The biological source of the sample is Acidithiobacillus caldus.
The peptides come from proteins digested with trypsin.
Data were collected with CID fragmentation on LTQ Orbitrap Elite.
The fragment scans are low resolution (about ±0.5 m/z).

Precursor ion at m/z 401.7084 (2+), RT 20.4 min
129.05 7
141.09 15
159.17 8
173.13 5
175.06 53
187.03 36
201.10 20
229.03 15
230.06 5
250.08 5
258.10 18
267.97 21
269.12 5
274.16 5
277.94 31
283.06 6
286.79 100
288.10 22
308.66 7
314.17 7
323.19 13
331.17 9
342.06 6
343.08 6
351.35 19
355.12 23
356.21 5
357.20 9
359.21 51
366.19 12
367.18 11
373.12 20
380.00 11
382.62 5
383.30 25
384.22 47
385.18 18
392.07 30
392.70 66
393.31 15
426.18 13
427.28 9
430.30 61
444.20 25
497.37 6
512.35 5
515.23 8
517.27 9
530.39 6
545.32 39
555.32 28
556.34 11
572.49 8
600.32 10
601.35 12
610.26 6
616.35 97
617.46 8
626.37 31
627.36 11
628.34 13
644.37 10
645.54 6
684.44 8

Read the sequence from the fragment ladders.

The uncharged mass of the precursor at m/z 401.7084 (2+) is 801.402 Da.

Stepping through the y ions from the C-terminus, beginning from water plus a proton (19.018):
y1 175.06: +156.04 = R
y2 288.10: +113.04 = L/I
y3 359.21: +71.11 = A
y4 430.30: +71.09 = A
y5 545.32: +115.02 = D
y6 616.35: +71.03 = A
Delta mass, final y ion to intact peptide (MH+): 186.06 = a gap that may be W, or A + D, or E + G, or S + V (this step gives no order)

b ions read from the N-terminal end; the starting point is a proton (1.007):
b? 187.03: +186.02 = a gap that may be W, or A + D, or E + G, or S + V (this step gives no order)
b? 258.10: +71.07 = A
b? 373.12: +115.02 = D
b? 444.20: +71.08 = A
b? 515.23: +71.03 = A
b? 628.34: +113.11 = L/I
End of the b ladder to MH+ - H2O: 156.06 = R

That gives [186.02]ADAALR; these steps do not settle the rest. Each L may be isoleucine.

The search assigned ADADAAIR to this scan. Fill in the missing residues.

186.02: AD, 186.064 by calculation
The whole peptide comes to 801.398 Da, against 801.402 measured.

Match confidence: 99%
Assigned peaks: 175.06 = y1 +R; 288.10 = y2 +I; 359.21 = y3 +A; 430.30 = y4 +A; 545.32 = y5 +D; 616.35 = y6 +A; 308.66 = y6++; 366.19 = y7++ +D; 187.03 = b2 +AD; 258.10 = b3 +A; 373.12 = b4 +D; 444.20 = b5 +A; 515.23 = b6 +A; 628.34 = b7 +I; 355.12 = b4-H2O; 426.18 = b5-H2O; 610.26 = b7-H2O; 600.32 = a7; 392.70 = parent-H2O++; 356.21 = b4-H2O isotope; 617.46 = y6 isotope